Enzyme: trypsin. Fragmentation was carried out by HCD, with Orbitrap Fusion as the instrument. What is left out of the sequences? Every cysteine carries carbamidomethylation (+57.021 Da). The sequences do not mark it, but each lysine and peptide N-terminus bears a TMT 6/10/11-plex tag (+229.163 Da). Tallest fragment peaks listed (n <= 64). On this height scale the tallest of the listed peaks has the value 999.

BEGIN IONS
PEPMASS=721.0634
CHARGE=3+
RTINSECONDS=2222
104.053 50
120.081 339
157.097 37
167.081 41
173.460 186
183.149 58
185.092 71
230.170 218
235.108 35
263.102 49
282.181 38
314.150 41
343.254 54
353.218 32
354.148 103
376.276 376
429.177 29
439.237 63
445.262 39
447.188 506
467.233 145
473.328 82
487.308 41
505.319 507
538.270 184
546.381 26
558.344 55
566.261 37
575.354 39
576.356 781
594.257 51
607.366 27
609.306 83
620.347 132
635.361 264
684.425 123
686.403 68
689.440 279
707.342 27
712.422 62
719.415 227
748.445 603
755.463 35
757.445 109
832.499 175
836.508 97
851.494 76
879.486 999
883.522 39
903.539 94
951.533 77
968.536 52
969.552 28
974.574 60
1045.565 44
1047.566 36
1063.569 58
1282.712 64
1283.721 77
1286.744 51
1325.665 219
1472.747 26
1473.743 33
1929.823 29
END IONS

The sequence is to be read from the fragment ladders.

The precursor at m/z 721.0634, charge 3+, has a neutral mass of 2160.168 Da.

y ladder from the C-terminus, baseline water + proton = 19.018:
y1 376.276: +357.258 = K(+229.16)
y2 505.319: +129.043 = E
y3 576.356: +71.037 = A
y4 689.440: +113.084 = L/I
y5 836.508: +147.068 = F
y6 951.533: +115.025 = D
Last y -> MH+ (whole peptide): 1209.64 = residues not identified by this step

b ladder, starting at 1.007 for a proton, read from the N-terminus:
b1 343.254: +342.247 = L/I with the terminal +229.16
b3 635.361: +292.107 = a gap consistent with E + Y
b4 748.445: +113.084 = L/I
b5 879.486: +131.041 = M
b7 1063.569: +184.083 = a gap consistent with P + S
b9 1325.665: +262.096 = a gap consistent with D + F, or M + M
b10 1472.747: +147.082 = F

From b 1063.569, y 951.533 and the neutral mass: 147.08 = F

Putting the steps together: L[292.107 Da]LM[184.083 Da]FDFLAEK. This is not a full sequence. L = Leu or Ile.

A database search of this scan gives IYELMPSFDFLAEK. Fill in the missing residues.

292.107 Da is YE, whose residues add up to 292.106.
184.083 Da is PS, whose residues add up to 184.085.
Peptide mass: 2160.158 Da (calculated).

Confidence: 99%
Peak assignments:
- 376.276: y1
- 505.319: y2
- 576.356: y3
- 689.440: y4
- 836.508: y5
- 951.533: y6
- 343.254: b1
- 635.361: b3
- 748.445: b4
- 879.486: b5
- 1063.569: b7
- 1325.665: b9
- 1472.747: b10
- 487.308: y2-H2O
- 558.344: y3-H2O
- 1045.565: b7-H2O
- 607.366: a3
- 851.494: a5
- 157.097: internal PS-CO
- 167.081: internal PS-H2O
- 185.092: internal PS
- 235.108: internal SF
- 263.102: internal FD
- 447.188: internal PSFD
- 594.257: internal PSFDF
- 707.342: internal PSFDFL
- 104.053: imm(M)
- 120.081: imm(F)
- 230.170: whole tag
- 1473.743: b10 isotope
Likely co-fragmented peptide: SQIQAPNPK/2 at m/z 720.93, with b2 445.262, y2 473.328, y4 684.425, b4 686.403, y5 755.463, b5 757.445, y6 883.522, b7 968.536